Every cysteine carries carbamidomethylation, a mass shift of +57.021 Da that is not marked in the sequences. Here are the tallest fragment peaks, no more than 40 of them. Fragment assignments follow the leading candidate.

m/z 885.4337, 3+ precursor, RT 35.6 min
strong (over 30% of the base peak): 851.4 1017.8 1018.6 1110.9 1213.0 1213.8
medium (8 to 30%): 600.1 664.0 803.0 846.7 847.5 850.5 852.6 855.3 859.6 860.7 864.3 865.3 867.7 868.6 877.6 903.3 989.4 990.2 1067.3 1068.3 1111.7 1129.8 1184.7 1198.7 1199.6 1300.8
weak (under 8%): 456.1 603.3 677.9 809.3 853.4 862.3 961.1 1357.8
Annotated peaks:
867.7: y7
1198.7: y10
600.1: y10(2+)
664.0: y11(2+)
903.3: y15(2+)
989.4: y17(2+)
1017.8: y18(2+)
1067.3: y19(2+)
1110.9: y20(2+)
1213.0: y22(2+)
850.5: b9
851.4: b16(2+)
1199.6: y10 13C
Potential peptides:
  VMGFSVGGDDYLSKPFSYTELVSR | strong, 90%
Modified residues: none
Theoretical neutral mass: 2653.2734 Da
Explained intensity: 51%
Backbone bonds with an ion: 10 of 23
Protein's organism: Eubacterium limosum
Residues whose order the peaks leave open: V1-M2, G3-F4, G8-D9, D10-S13, P15-F16, Y18-R24

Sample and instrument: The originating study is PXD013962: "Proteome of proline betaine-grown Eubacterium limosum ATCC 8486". The sample was obtained from Eubacterium limosum. Recorded for this sample: strain: ATCC 8486; material: cells; medium: defined medium with 50 mM proline betaine; treatment: growth substrate proline betaine. Proteolysis: trypsin. MS instrument: Orbitrap Fusion. Fragments were measured at unit resolution, so match them within 0.5 m/z.